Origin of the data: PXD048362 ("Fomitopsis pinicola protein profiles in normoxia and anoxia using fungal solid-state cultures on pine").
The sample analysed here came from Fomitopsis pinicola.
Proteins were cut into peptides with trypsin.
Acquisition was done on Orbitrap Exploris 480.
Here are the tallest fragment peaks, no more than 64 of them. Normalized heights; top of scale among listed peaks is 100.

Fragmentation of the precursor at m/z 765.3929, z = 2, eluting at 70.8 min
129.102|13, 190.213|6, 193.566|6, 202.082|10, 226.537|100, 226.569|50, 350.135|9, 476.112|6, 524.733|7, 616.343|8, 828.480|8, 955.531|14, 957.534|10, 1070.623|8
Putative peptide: NSEELELVAQEIR (0.90)
Mods: none
Molecular formula: C64H108N18O25
Matched intensity: 17%
Order not shown by the fragments: N1-S2, L7-V8, A9-R13
Marked peaks:
616.34 → y5
828.48 → y7
957.53 → y8
1070.62 → y9
202.08 → b2